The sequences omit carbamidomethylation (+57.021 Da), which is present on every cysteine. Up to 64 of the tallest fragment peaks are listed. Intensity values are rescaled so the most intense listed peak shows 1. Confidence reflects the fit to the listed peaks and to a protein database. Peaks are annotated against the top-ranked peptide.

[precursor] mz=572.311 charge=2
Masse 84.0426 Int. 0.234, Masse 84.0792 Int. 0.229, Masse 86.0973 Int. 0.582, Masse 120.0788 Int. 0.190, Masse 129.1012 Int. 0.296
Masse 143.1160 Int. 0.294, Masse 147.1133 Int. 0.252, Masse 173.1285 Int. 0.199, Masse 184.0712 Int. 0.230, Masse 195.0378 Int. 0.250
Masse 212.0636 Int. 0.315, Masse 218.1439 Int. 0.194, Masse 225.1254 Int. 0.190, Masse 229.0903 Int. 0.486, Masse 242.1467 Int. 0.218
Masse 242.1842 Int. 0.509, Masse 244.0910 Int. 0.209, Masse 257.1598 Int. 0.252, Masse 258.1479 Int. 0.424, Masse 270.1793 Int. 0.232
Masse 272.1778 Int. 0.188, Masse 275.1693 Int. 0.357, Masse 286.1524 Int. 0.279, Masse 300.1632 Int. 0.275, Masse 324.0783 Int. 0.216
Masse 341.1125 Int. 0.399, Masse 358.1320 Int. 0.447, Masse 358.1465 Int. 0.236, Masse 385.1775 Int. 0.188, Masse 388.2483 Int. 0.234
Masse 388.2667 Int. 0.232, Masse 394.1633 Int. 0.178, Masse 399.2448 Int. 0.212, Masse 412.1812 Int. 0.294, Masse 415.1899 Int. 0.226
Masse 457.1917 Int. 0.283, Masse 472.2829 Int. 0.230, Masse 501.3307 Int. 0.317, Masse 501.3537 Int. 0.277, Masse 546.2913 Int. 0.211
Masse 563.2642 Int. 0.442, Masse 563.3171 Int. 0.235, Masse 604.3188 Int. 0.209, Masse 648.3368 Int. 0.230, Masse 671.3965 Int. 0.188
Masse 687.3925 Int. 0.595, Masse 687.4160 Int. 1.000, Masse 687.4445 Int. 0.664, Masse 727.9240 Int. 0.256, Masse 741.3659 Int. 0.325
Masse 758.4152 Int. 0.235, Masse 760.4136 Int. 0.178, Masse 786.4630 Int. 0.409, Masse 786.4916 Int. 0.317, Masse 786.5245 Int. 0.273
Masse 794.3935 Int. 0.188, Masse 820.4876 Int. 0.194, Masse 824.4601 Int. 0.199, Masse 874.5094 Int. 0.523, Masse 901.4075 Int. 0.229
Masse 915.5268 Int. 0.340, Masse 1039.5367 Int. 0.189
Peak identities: E-H2O immonium 84.0426 | K-NH3 immonium 84.0792 | L/I immonium 86.0973 | y1-H2O 129.1012 | y1 147.1133 | b2-NH3 212.0636 | b2 229.0903 | y2-H2O 257.1598 | y2-NH3 258.1479 | y2 275.1693 | b3-NH3 341.1125 | b3 358.1320 | y3 388.2483 | b4 457.1917 | y4 501.3307 | parent-H2O^2 563.3171 | y5 687.4160 | y6 786.4916 | y7 915.5268
Matches: {"NNEVWLIQK": "99%"}
PTMs: none
Chemical formula: C52H82N14O15
Monoisotopic mass: 1142.6084 Da
Matched intensity: 38%
Bond coverage: 7 of 8
Protein: Heme-binding protein 2 (HEBP2, Q9Y5Z4)
Position in protein: 189-197

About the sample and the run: The biological material was derived from Homo sapiens. Shotgun proteome profiling of a human induced pluripotent stem cell line using a long monolithic silica C18 column without prefractionation. Replicate injections were measured to build a protein database; no experimental comparison is designed. Sample details: material: induced pluripotent stem cells; strain: 32R1-P32. The protease here was trypsin. The experiment used TripleTOF 5600 as its mass spectrometer.